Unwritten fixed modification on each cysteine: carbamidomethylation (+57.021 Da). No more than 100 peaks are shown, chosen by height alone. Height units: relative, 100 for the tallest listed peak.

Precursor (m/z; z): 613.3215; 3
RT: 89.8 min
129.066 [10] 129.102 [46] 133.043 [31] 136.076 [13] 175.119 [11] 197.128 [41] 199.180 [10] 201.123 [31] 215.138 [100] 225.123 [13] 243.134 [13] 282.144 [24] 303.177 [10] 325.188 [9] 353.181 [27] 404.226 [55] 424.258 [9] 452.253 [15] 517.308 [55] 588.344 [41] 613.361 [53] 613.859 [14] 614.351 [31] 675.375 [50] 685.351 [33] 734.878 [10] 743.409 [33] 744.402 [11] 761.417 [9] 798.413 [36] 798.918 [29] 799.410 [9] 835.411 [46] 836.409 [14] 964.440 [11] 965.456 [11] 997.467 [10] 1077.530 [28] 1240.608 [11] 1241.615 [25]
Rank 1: EIGAVKYLECSALTQR 99%
Mods: only the fixed ones | Monoisotopic mass: 1836.9404 Da | Precursor error: +1.2 ppm | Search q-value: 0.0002 | Observed mass: 1836.943 Da | Residues the ladder does not order: E1-I2, G3-K6
Fragment ions: [(129.07, "int(GA)"), (133.04, "immonium C(cam)"), (136.08, "immonium Y"), (175.12, "y1+"), (215.14, "a2+"), (225.12, "b2-H2O+"), (243.13, "b2+"), (282.14, "b3-H2O+"), (303.18, "y2+"), (353.18, "b4-H2O+"), (404.23, "y3+"), (452.25, "b5-H2O+"), (517.31, "y4+"), (588.34, "y5+"), (675.38, "y6+"), (743.41, "b7-H2O+"), (744.40, "b7-NH3+"), (761.42, "b7+"), (798.41, "y14++"), (798.92, "y14++ isotope"), (835.41, "y7+"), (836.41, "y7+ isotope"), (964.44, "y8+"), (1077.53, "y9+"), (1240.61, "y10+")]

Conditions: Species in the dataset: Homo sapiens and Mus musculus. Peptides were produced with trypsin as the protease. Setup: Q Exactive, HCD.